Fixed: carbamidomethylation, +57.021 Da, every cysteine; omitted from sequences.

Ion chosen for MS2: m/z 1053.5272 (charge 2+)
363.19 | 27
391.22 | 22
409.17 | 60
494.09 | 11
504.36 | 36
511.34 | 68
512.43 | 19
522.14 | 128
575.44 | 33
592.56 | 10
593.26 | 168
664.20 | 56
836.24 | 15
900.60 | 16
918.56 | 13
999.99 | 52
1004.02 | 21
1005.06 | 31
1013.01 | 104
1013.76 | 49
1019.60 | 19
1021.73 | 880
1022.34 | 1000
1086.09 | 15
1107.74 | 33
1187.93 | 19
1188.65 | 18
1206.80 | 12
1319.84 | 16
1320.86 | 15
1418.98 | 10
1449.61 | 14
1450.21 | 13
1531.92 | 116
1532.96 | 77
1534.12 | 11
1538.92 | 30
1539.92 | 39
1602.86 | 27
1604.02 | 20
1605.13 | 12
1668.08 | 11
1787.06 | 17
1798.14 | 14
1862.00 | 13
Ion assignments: b11-NH3++ 593.26, y14 1531.92, y14 iso1 1532.96, y4 504.36, b5 575.44, y10 1107.74, b15 1602.86, y18++ 1004.02, b15 iso1 1604.02
First choice: VRGM[Oxidation]DIVIVTTANTDEEAR
Match confidence: good
Modifications: oxidation on M4
Elemental formula: C86H148N26O33S
Bond coverage: 4 of 18
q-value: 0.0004
Source protein: Large ribosomal subunit protein uL5 (rplE, P12877)
Protein positions: 149-167
Taxon: Bacillus subtilis
Measured neutral mass: 2105.040 Da
Residues the ladder does not order: R2-D5, I6-V9, T10-D15, E16-R19

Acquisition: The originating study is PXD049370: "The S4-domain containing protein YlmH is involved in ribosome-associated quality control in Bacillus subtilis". The sample was sourced from Bacillus subtilis subsp. subtilis str. 168. The study looks for new ribosome rescue factors in Bacillus subtilis and identifies YlmH as a ribosome-associated quality control factor. Proteomics of anti-FLAG pull-downs (YlmH-FLAG, other tagged proteins and an untagged control) confirmed that YlmH co-purifies with 50S ribosomal subunit proteins. Sample conditions: strain: 168; material: cells; medium: LB; extract: anti-FLAG affinity pull-down, in-gel tryptic digest. Cleavage enzyme: trypsin. Measured on Q Exactive Plus. Fragment masses are of low resolution, good to about 0.5 m/z.